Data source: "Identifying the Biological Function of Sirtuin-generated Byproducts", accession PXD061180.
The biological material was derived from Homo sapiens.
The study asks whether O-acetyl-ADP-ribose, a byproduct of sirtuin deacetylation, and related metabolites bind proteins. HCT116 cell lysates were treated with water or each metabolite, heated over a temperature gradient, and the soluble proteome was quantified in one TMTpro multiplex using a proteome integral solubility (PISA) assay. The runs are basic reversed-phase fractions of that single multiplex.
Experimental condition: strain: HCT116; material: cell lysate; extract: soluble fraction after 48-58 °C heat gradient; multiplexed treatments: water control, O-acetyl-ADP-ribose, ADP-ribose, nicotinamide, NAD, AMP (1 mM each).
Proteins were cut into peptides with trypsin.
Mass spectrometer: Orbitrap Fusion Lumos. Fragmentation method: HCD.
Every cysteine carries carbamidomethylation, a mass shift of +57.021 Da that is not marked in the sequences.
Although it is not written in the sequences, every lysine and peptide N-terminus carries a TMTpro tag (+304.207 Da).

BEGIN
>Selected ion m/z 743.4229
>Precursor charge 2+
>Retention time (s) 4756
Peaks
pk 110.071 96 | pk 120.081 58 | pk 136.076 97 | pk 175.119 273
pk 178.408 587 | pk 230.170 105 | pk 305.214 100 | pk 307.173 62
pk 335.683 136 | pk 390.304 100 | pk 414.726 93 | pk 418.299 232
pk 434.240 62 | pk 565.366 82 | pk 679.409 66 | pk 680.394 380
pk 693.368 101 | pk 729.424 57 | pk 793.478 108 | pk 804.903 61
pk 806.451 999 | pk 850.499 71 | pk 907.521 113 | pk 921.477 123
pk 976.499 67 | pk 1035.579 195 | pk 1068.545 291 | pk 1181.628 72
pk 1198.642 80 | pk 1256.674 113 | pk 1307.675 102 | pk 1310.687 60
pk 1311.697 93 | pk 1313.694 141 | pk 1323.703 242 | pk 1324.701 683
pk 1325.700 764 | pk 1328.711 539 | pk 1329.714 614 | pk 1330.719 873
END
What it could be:
* LFDLGGQYLR (99%)
Modified residues: only the fixed ones | Calculated monoisotopic mass: 1484.8312 Da | Error: +0.0 ppm | Intensity explained: 38% | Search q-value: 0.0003 | Species: Homo sapiens | Neutral mass: 1484.831 Da | Peptide ends: one end was not made by the enzyme | Order not fixed by the main ion series: none
Annotated peaks: 120.081 [imm(F)] | 136.076 [imm(Y)] | 175.119 [y1] | 305.214 [whole tag] | 390.304 [a1] | 418.299 [b1] | 434.240 [y3-NH3] | 565.366 [b2] | 680.394 [b3] | 693.368 [y6] | 793.478 [b4] | 806.451 [y7] | 850.499 [b5] | 907.521 [b6] | 921.477 [y8] | 1035.579 [b7] | 1068.545 [y9] | 1198.642 [b8]